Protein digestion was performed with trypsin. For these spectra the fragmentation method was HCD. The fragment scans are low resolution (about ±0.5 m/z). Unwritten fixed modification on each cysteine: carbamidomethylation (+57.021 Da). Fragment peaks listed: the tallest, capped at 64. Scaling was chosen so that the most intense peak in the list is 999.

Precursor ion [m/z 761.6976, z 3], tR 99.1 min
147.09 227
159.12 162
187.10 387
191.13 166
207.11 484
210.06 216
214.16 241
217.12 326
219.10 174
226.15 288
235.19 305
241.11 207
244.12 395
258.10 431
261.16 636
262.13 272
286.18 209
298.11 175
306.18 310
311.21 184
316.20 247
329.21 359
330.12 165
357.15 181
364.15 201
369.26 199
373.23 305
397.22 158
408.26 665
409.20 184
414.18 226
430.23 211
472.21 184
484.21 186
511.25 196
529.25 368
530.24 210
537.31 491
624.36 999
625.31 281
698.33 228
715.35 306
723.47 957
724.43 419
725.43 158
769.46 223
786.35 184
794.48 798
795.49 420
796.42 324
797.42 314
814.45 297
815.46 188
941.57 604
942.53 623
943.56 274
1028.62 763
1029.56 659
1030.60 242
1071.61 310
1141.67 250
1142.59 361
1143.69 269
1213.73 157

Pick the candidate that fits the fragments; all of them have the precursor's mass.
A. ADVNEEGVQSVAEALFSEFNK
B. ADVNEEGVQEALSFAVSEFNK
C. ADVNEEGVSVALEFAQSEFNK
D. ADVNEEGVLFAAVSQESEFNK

ADVNEEGVQEALSFAVSEFNK, listed as B.

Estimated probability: 99%
Peak labels: 624.36 is y5; 723.47 is y6; 794.48 is y7; 1028.62 is y9; 408.26 is y3; 261.16 is y2; 942.53 is b9 or y17(2+); 941.57 is y8; 537.31 is y4; 795.49 is y7 M+1; 724.43 is y6 M+1; 187.10 is b2; 529.25 is b5; 1142.59 is b11; 1071.61 is b10; 715.35 is b7; 814.45 is b8; 625.31 is y5 M+1; 1143.69 is b11 M+1; 1141.67 is y10; 698.33 is b7-NH3; 147.09 is y1; 286.18 is b3; 511.25 is b5-H2O; 815.46 is b8 M+1; 409.20 is y3 M+1; 159.12 is a2